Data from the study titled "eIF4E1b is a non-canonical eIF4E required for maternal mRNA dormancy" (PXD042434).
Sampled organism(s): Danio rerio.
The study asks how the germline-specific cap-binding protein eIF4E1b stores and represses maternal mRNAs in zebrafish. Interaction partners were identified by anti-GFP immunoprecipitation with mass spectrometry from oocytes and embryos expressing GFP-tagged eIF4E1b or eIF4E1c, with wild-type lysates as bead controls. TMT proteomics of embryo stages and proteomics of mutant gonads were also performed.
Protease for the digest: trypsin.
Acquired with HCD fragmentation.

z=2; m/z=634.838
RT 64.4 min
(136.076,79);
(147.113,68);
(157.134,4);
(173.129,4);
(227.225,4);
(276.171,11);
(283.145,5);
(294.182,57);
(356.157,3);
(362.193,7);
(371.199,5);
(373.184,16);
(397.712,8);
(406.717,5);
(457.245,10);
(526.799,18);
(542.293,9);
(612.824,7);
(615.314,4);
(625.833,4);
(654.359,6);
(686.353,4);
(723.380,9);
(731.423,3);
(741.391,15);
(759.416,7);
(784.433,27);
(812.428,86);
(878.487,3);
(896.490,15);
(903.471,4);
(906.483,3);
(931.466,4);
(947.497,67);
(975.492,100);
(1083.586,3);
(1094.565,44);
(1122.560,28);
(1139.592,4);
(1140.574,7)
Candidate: TDRPLASAYFK (99%)
Chemical formula: C58H89N15O17; Intensity explained: 91%; Protein match: Vitellogenin 5 precursor (vtg5, A0A8M1N6R0); Residues: 722-732; Species: Danio rerio; Specificity: one end was not made by the enzyme
Annotated peaks: 147.113 -> y1 | 294.182 -> y2 | 457.245 -> y3 | 615.314 -> y5 | 686.353 -> y6 | 896.490 -> y8 | 526.799 -> y9++ | 373.184 -> b3 | 654.359 -> b6 | 741.391 -> b7 | 371.199 -> b7++ | 812.428 -> b8 | 406.717 -> b8++ | 975.492 -> b9 | 1122.560 -> b10 | 276.171 -> y2-H2O | 878.487 -> y8-H2O | 356.157 -> b3-NH3 | 723.380 -> b7-H2O | 362.193 -> b7-H2O++ | 397.712 -> b8-H2O++ | 784.433 -> a8 | 947.497 -> a9 | 1094.565 -> a10 | 625.833 -> precursor-H2O++ | 136.076 -> imm Y